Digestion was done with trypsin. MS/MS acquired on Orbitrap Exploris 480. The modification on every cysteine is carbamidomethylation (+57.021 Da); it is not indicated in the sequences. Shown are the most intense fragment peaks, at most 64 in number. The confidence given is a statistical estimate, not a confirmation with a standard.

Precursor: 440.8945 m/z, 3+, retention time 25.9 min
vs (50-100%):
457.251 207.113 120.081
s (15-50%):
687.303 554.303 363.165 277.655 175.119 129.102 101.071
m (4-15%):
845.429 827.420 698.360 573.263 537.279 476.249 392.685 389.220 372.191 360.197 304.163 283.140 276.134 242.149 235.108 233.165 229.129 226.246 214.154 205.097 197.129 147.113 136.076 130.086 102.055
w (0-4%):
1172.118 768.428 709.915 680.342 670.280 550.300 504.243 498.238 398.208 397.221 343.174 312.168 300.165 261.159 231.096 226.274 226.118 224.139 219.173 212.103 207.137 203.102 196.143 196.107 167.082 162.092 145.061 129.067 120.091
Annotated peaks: y1 +R at 175.119; y3 +GQ at 360.197; y4 +P at 457.251; y4(2+) at 229.129; y5 +P at 554.303; y5(2+) at 277.655; y7 +GS at 698.360; y8 +F at 845.429; b2 +SF at 235.108; b3 +Q at 363.165; b4 +L at 476.249; b6 +FG at 680.342; y3-17 at 343.174; y5-17 at 537.279; y6-18(2+) at 312.168; y8-18 at 827.420; a2 at 207.113; int. GS at 145.061; int. FG at 205.097; int. QL-28 at 214.154; int. LF-28 at 233.165; int. QL at 242.149; int. LF at 261.159; int. FQ at 276.134; int. PGQ at 283.140; int. FQL at 389.220; Imm-Q at 101.071; Imm-F at 120.081
Peptide candidates:
- SFQLFGSPPGQR (0.99)
Elemental formula: C60H89N17O17 | Calculated mass: 1319.6622 Da | Precursor mass error: -0.4 ppm | Share of listed intensity explained: 74% | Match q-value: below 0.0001 | Measured neutral mass: 1319.662 Da